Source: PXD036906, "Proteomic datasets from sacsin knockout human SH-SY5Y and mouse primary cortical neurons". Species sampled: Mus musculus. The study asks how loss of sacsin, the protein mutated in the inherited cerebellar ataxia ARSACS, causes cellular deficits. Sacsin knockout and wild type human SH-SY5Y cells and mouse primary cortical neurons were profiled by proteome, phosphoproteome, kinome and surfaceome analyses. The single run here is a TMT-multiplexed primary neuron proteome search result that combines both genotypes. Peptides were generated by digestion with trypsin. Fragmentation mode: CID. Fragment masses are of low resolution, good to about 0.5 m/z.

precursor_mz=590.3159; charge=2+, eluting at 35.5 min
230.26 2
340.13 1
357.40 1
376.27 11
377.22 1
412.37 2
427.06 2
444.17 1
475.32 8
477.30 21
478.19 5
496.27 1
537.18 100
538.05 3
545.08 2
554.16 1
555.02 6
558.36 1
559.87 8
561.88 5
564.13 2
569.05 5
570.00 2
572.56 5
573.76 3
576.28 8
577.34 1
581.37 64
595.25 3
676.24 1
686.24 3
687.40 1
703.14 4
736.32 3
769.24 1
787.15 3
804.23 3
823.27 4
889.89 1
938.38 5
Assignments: y1 at 376.27, y2 at 477.30, y3 at 576.28, y4 at 736.32, y5 at 823.27, y6 at 938.38, b6 at 703.14, b7 at 804.23, b4-17 at 427.06, b6-17 at 686.24, b7-17 at 787.15, parent-18^2 at 581.37, y1+i at 377.22, y2+i at 478.19, y3+i at 577.34, b6-17+i at 687.40
What it could be:
1. QLDSC[+57.0215]VTK[+229.1629]: 0.99
Mods: carbamidomethylation on C5 and a TMT 6/10/11-plex tag on K8; Chemical formula: C46[13C]4H87N12[15N]O17S; Mass error: +0.4 ppm; Backbone bonds with an ion: 6 of 7; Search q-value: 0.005; Protein match: Protein FAM136A (Fam136a, Q9CR98); Organism: Mus musculus; Observed mass: 1178.617 Da; Order taken from the database: Q1-L2